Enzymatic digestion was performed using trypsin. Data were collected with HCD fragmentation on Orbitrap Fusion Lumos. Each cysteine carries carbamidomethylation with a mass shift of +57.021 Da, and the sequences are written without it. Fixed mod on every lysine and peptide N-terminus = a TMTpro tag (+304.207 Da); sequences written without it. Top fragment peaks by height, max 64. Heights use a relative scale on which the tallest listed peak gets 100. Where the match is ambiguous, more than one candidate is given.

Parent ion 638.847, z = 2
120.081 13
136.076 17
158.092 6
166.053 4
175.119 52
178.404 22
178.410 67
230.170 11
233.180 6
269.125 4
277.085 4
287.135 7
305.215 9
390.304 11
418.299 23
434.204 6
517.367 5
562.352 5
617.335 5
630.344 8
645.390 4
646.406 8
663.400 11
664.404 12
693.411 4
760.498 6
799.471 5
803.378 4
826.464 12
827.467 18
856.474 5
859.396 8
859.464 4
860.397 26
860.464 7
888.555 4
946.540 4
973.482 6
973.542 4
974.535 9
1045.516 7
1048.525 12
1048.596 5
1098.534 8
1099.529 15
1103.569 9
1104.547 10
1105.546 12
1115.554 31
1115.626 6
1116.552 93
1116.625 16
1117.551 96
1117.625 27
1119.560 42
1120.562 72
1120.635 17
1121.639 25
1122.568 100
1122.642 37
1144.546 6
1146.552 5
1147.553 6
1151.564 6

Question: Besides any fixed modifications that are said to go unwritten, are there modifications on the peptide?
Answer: Negative.

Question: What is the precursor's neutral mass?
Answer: Taking the proton mass 1.00728 off the m/z and then multiplying by 2 gives 1275.679 Da.

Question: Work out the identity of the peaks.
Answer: 175.12 y1 +R | 859.40 y7 | 418.30 b1 +I | 562.35 b3 +GS | 663.40 b4 +T | 826.46 b5 +Y | 158.09 y1-17 | 287.14 y2-17 | 434.20 y3-17 | 645.39 b4-18 | 390.30 a1 | 120.08 imm. F | 136.08 imm. Y | 305.22 cleaved tag

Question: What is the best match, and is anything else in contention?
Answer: IGSTYFER (0.99)

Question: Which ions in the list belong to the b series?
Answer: b1, b3, b4 and b5.

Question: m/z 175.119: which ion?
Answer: The peak at m/z 175.119 is the ion y1, which here means the last residue (R), charge 1+.

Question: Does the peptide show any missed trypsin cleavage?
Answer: It has none.